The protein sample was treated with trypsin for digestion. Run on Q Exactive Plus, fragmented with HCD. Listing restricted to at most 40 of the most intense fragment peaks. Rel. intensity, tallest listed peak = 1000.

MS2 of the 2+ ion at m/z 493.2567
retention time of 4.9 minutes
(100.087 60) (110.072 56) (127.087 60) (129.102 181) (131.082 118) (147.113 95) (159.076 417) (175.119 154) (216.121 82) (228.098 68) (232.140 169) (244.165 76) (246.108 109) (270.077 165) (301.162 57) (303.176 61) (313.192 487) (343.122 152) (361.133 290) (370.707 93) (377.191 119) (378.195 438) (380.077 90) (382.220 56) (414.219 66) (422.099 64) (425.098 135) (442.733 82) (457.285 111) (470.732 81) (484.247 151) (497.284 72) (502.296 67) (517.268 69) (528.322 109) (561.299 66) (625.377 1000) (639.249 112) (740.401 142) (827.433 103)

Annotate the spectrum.
147.113  y1
244.165  y2
457.285  y4
528.322  y5
625.377  y6
313.192  y6^2
740.401  y7
370.707  y7^2
827.433  y8
414.219  y8^2
442.733  y9^2
159.076  b2
246.108  b3
361.133  b4
129.102  y1-18
228.098  b3-18
343.122  b4-18
131.082  a2
484.247  prec-18^2
382.220  int(PAGR)

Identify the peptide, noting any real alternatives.
TGSDPAGRPK
Match probability: 99%

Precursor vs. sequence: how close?
The expected m/z is 493.2567, making the error 0.0 ppm.

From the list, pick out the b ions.
b2, b3 and b4.

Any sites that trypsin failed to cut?
None were missed.

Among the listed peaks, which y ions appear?
y1, y2, y4, y5, y6, y7, y8 and y9.